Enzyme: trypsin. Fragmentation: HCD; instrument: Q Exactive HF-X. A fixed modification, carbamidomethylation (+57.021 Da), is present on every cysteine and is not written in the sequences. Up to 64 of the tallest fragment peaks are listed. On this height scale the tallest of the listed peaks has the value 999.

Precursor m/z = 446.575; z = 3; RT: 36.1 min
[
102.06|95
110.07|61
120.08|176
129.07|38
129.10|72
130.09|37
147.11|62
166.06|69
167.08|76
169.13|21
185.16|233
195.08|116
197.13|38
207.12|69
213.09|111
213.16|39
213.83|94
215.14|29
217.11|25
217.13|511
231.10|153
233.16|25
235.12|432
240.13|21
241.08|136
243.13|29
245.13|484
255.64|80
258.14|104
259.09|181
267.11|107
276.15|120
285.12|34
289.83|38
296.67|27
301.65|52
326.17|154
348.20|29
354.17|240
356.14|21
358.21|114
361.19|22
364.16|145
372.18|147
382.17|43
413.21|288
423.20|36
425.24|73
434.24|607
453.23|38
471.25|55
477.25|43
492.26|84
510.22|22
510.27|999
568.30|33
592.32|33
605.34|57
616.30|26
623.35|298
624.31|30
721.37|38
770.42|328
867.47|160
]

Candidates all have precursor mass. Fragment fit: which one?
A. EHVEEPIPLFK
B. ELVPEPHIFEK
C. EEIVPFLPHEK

Answer: C (EEIVPFLPHEK).

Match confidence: 0.99
Matched peaks:
  102.06 a_1
  110.07 H immonium
  120.08 F immonium
  129.10 y_1-18
  130.09 y_1-17
  147.11 y_1
  169.13 int(VP-28)
  185.16 int(IV-28)
  197.13 int(VP)
  207.12 int(PH-28)
  213.16 int(IV)
  215.14 int(EI-28)
  217.13 int(PF-28)
  231.10 a_2
  235.12 int(PH)
  241.08 b_2-18
  243.13 int(EI)
  245.13 int(PF)
  255.64 y_4^2+
  258.14 y_2-18
  259.09 b_2
  267.11 int(HE)
  276.15 y_2
  348.20 int(LPH)
  354.17 b_3-18
  358.21 int(PFL)
  364.16 int(PHE)
  372.18 b_3
  413.21 y_3
  425.24 y_7-18^2+
  434.24 y_7^2+
  453.23 b_4-18
  471.25 b_4
  477.25 int(LPHE)
  492.26 y_4-18
  510.27 y_4
  568.30 b_5
  592.32 int(PFLPH)
  605.34 y_5-18
  623.35 y_5
  721.37 int(PFLPHE)
  770.42 y_6
  867.47 y_7